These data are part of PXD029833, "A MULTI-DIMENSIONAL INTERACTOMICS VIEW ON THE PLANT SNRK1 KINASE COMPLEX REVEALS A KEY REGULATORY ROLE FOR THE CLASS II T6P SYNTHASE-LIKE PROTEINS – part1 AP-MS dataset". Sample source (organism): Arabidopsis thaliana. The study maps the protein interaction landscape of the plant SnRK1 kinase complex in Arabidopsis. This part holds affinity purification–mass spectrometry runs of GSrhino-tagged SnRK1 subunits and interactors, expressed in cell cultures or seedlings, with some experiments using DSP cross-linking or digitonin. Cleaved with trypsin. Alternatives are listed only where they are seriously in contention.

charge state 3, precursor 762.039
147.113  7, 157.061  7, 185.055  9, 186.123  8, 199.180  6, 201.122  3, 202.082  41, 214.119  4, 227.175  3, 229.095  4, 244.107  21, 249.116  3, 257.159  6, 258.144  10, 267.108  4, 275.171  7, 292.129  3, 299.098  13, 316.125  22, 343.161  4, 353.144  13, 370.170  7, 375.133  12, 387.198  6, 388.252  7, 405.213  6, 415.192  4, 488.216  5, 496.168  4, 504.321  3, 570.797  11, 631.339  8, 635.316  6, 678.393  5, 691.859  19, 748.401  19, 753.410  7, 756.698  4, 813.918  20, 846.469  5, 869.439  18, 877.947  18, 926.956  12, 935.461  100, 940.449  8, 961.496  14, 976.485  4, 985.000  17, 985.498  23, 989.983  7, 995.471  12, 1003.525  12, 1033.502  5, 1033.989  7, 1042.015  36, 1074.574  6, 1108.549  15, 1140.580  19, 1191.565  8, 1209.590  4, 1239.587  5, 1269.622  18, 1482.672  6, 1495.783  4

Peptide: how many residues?
A total of 19 residues.

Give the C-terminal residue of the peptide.
Lysine (K)

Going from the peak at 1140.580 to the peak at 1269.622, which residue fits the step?
With a residue mass of 129.043, glutamate (E) matches the gap of 129.042.

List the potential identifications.
SNNVDQMLLEHQLMNELQK [confident]

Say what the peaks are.
y1 = 147.113; b2-NH3 = 185.055; internal-NV-CO = 186.123; b2 = 202.082; internal-NV = 214.119; y2-H2O = 257.159; y2-NH3 = 258.144; internal-EH = 267.108; y2 = 275.171; b3-NH3 = 299.098; b3 = 316.125; internal-VDQ = 343.161; internal-DQM = 375.133; a4 = 387.198; y3 = 388.252; b4 = 415.192; internal-DQML = 488.216; y9²⁺ = 570.797; y5 = 631.339; y10²⁺ = 635.316; y11²⁺ = 691.859; y12²⁺ = 748.401; y13²⁺ = 813.918; y14-NH3²⁺ = 869.439; y14²⁺ = 877.947; y15-NH3²⁺ = 926.956; y15²⁺ = 935.461; y16-NH3²⁺ = 976.485; y16²⁺ = 985.000; y16²⁺ isotope = 985.498; y8 = 1003.525; y17-NH3²⁺ = 1033.502; y17²⁺ = 1042.015; y9 = 1140.580; y10 = 1269.622; y12 = 1495.783
Probably co-isolated: IITHPNFNGNTLDNDIMLIK, charge 3, m/z 761.73; its peaks: b2 = 227.175; y4 = 504.321; y7 = 846.469; y8 = 961.496; b10 = 1108.549; b11 = 1209.590